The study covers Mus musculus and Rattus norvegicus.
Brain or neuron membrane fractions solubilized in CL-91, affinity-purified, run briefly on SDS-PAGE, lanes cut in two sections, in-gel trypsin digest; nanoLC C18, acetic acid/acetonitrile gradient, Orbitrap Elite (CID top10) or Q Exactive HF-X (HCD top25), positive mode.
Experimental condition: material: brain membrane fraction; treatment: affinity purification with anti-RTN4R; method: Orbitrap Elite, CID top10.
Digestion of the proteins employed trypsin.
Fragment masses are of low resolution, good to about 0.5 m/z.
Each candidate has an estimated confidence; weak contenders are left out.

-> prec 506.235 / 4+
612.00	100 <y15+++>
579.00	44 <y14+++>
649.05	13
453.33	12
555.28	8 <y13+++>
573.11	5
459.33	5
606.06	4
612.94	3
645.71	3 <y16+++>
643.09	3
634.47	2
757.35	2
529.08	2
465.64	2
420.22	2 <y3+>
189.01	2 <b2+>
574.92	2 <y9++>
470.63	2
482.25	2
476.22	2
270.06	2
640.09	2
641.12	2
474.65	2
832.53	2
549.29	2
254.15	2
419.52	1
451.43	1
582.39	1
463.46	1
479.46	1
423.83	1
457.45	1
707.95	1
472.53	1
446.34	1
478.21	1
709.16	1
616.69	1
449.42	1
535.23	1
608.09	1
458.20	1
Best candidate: STVASC[Carbamidomethyl]MHRQETVDC[Carbamidomethyl]LK, 99%
PTMs: carbamidomethylation on C6 and carbamidomethylation on C15 | Calculated monoisotopic mass: 2020.9129 Da | Bonds covered: 6 of 16